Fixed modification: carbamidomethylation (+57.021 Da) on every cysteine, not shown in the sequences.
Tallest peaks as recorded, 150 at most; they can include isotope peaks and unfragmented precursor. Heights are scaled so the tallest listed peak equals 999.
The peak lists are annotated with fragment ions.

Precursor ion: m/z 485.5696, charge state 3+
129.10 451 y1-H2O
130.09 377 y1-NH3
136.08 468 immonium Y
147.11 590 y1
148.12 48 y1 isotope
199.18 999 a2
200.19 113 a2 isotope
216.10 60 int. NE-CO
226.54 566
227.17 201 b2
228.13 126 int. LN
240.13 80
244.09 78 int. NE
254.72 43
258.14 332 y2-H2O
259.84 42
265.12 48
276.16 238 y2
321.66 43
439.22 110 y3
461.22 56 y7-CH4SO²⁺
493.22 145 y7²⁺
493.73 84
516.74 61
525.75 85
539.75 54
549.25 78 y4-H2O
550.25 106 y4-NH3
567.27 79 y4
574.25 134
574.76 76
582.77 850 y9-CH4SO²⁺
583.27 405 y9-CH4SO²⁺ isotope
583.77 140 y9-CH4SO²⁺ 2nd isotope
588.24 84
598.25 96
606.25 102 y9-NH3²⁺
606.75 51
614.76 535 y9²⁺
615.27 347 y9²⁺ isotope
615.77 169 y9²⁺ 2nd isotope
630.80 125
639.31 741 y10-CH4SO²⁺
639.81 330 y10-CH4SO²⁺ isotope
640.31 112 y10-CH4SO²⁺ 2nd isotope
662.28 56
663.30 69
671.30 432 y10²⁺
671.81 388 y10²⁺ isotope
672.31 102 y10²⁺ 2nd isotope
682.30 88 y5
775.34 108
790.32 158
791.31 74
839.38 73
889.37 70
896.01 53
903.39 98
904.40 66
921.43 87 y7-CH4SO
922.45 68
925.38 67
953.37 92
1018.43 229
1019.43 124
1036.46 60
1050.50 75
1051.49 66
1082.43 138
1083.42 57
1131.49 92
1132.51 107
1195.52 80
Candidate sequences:
1. ILNEM[+15.9949]RDQYEK, probability 99%
Molecular formula: C61H99N17O22S; Calculated monoisotopic mass: 1453.6871 Da; Precursor error: -0.1 ppm; Explained intensity: 72%; Backbone bonds with an ion: 8 of 10; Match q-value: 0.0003; Neutral mass: 1453.687 Da; Residues the ladder does not order: N3-E4, M5-R6

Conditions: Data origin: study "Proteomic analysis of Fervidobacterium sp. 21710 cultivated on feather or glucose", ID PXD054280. Conditions of this sample: organism: Fervidobacterium sp; strain: DSM 21710; genome: CP126500. Digestion of the proteins employed trypsin. Spectra were acquired on Orbitrap Exploris 480.